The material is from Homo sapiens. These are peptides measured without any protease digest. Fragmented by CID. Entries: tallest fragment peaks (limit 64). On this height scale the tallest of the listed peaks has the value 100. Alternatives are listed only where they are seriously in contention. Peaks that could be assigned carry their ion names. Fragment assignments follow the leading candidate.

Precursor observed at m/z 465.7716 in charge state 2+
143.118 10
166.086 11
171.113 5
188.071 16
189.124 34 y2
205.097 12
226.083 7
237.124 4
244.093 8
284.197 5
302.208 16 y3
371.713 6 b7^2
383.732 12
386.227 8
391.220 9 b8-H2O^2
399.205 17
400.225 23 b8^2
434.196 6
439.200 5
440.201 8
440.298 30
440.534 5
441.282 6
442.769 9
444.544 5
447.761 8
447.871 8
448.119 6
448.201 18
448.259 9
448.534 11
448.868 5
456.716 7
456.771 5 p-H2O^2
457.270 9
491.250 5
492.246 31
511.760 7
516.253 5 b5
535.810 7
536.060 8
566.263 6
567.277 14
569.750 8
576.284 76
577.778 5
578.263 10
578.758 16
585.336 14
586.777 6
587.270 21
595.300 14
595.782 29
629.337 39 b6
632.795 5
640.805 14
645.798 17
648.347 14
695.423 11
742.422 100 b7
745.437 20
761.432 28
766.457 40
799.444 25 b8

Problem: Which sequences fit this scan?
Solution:
1) ARNSSLLGL 95%
Probably co-isolated: GIIRPGTAF [z=2] - 166.09 is y1, 171.11 is b2, 237.12 is y2, 284.20 is b3, 440.30 is b4, 492.25 is y5, 648.35 is y6, 695.42 is b7, 761.43 is y7, 766.46 is b8